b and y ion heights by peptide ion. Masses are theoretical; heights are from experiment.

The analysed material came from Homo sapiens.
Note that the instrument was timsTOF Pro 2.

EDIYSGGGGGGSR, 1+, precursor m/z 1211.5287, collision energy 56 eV
1082.4861; 698 y12
967.4592; 824 y11
722.2991; 999 b7
604.2798; 507 y8
547.2583; 666 y7
376.1939; 793 y4

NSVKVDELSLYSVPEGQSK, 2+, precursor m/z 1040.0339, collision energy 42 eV
1248.6471; 467 b11
994.4840; 215 y9
972.4996; 504 b9
885.4677; 233 b8
831.4207; 999 y8
772.3835; 625 b7
645.3203; 532 y6
419.2249; 560 y4

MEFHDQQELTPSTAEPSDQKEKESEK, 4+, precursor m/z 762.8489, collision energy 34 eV
1304.6328; 185 y11
1259.5361; 192 b10
1207.5801; 120 y10
1158.4884; 311 b9
1045.4044; 34 b8
1005.5211; 96 y8
1002.4920; 150 y18 2+
945.9500; 441 y17 2+
916.3618; 202 b7
895.4261; 903 y16 2+
846.8998; 370 y15 2+
803.3837; 92 y14 2+
788.3032; 192 b6
772.8380; 240 b13 2+
752.8599; 298 y13 2+
749.3676; 34 y6
722.3141; 205 b12 2+
717.3414; 188 y12 2+
678.7981; 390 b11 2+
660.2446; 147 b5
652.8201; 202 y11 2+
630.2717; 999 b10 2+
579.7479; 219 b9 2+
560.7776; 260 y9 2+
523.2058; 441 b8 2+
503.2642; 280 y8 2+
492.2300; 161 y4
458.6845; 287 b7 2+
261.0904; 171 b2

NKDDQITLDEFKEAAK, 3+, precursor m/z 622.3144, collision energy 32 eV
1264.6783; 225 y11
1172.5430; 115 b10
1151.5942; 234 y10
1050.5466; 310 y9
1043.5004; 136 b9
937.4625; 999 y8
928.4734; 86 b8
875.9465; 109 y15 2+
859.9152; 157 b15 2+
824.3967; 251 b14 2+
822.4356; 355 y7
815.3893; 387 b7
811.8990; 541 y14 2+
754.3856; 219 y13 2+
724.3568; 106 b12 2+
714.3417; 384 b6
696.8721; 225 y12 2+
693.3930; 210 y6
632.8428; 234 y11 2+
601.2576; 644 b5
576.3008; 349 y10 2+
546.3246; 520 y5
525.7769; 139 y9 2+
522.2538; 222 b9 2+
473.1991; 171 b4
469.2349; 163 y8 2+
418.2296; 349 y4
408.1983; 228 b7 2+
357.6745; 192 b6 2+
301.1324; 136 b5 2+
289.1870; 148 y3
243.1452; 225 b2

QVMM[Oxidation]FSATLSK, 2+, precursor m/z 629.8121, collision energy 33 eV
1130.5585; 172 y10
1031.4900; 527 y9
900.4495; 306 y8
753.4141; 999 y7
606.3457; 827 y6
519.3137; 264 y5
448.2766; 368 y4
359.1747; 337 b3
347.2289; 392 y3
234.1448; 135 y2

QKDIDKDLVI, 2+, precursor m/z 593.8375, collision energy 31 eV
1058.6093; 517 y9
1055.5731; 694 b9
956.5048; 752 b8
930.5142; 823 y8
843.4207; 670 b7
815.4873; 999 y7
728.3937; 658 b6
702.4033; 764 y6
600.2988; 588 b5
231.1703; 799 y2